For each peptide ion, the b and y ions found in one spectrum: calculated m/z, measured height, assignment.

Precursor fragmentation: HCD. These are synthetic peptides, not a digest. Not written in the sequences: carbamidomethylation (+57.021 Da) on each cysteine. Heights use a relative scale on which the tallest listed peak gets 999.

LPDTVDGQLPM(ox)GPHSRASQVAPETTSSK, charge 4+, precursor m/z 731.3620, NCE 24
147.113	131	y1
211.144	206	b2
234.145	86	y2
326.171	155	b3
375.187	192	y7²⁺
427.219	163	b4
523.272	106	y5
526.287	198	b5
561.620	52	y16³⁺
641.314	260	b6
661.990	800	y19³⁺
668.658	125	b19³⁺
699.685	146	y20³⁺
701.681	244	b20³⁺
724.871	107	y14²⁺
725.360	999	b21³⁺
749.368	440	y7
761.378	342	y22³⁺
799.720	800	y23³⁺
800.725	277	b23³⁺
820.405	146	y8
826.394	304	b8
832.743	245	y24³⁺
841.926	119	y16²⁺
866.426	259	y25³⁺
870.437	224	y17²⁺
894.939	91	b17²⁺
904.768	278	y26³⁺
919.473	87	y9
937.119	83	y27³⁺
939.478	143	b9
992.481	464	y19²⁺

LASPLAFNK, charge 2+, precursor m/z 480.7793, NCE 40
147.113	699	y1
185.128	999	b2
240.134	206	y4²⁺
261.156	380	y2
272.160	125	b3
345.203	163	y6²⁺
369.213	185	b4
408.224	247	y3
479.261	366	y4
482.297	138	b5
592.345	132	y5
689.398	155	y6
776.430	67	y7

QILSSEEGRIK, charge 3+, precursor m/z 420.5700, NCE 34
147.113	999	y1
242.150	131	b2
260.197	94	y2
409.722	369	y7²⁺
453.238	644	y8²⁺
473.319	499	y4
509.780	176	y9²⁺
602.362	608	y5
731.405	325	y6
818.437	313	y7
905.469	256	y8